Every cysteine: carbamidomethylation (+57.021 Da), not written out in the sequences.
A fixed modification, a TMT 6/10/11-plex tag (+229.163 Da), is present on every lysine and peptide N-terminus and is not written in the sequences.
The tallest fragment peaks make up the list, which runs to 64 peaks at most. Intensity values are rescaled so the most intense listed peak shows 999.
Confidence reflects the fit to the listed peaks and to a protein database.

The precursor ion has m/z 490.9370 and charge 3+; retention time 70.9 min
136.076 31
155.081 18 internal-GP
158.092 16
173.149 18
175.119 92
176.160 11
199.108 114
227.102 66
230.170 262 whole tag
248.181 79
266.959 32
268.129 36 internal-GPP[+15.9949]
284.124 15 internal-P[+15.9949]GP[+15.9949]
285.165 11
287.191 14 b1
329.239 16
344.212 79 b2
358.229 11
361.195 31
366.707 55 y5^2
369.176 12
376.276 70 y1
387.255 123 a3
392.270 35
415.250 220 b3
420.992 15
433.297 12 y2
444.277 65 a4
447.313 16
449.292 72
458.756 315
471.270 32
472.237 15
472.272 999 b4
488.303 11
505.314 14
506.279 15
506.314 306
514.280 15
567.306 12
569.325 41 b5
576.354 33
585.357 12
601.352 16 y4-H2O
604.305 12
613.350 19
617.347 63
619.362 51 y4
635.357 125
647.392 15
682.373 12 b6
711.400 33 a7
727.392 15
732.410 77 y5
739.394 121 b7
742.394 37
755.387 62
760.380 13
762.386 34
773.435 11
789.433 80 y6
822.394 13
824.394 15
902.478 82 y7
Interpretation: GGAGPP[+15.9949]GP[+15.9949]EGGK
Estimated probability: 75%
Precursor neutral mass: 1469.789 Da

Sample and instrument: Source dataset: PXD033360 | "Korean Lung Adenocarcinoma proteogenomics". The origin of the sample is Homo sapiens. Experimental condition: material: lung tissue; clinical group: never-smoker lung adenocarcinoma without EGFR or ALK alteration; extract: tryptic peptides, high-pH reversed-phase fraction, global proteome; fraction: 6. Enzyme: trypsin. Instrument: Q Exactive (fragmentation by HCD).